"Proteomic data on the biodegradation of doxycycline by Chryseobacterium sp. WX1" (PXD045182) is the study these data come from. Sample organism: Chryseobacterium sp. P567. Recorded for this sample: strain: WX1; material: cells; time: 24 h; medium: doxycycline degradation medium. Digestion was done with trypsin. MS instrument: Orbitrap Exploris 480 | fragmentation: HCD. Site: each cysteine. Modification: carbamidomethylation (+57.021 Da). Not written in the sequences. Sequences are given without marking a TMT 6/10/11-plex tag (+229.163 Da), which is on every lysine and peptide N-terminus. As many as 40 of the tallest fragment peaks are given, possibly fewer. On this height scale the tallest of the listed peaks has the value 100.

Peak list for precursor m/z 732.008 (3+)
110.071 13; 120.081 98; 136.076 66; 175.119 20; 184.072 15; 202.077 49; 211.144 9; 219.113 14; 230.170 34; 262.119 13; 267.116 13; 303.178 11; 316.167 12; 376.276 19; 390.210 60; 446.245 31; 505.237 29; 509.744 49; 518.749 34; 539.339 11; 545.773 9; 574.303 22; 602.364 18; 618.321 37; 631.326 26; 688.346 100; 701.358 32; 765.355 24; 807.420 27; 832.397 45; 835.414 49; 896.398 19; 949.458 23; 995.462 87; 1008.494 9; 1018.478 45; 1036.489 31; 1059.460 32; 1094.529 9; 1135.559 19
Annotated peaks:
  175.119 y1
  303.178 y3
  390.210 y4
  505.237 y5
  618.321 y6
  765.355 y7
  896.398 y8
  1059.460 y9
  446.245 b2
  574.303 b3
  631.326 b4
  688.346 b5
  835.414 b6
  949.458 b7
  1036.489 b8
  1135.559 b9
  701.358 y7-64
  832.397 y8-64
  995.462 y9-64
  1094.529 y10-64
  1018.478 b8-18
  807.420 a6
  1008.494 a8
  262.119 int. FN
  120.081 imm F
  136.076 imm Y
  230.170 tag ion
Call: TDQGGFNSVYMM[Oxidation]LDSGAR, probability 0.95
Chemical formula: C89[13C]4H145N24[15N]O32S2
Calculated monoisotopic mass: 2193.0033 Da
Intensity explained: 79%
Cleavages seen: 15 of 17
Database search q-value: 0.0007
Neutral mass: 2193.002 Da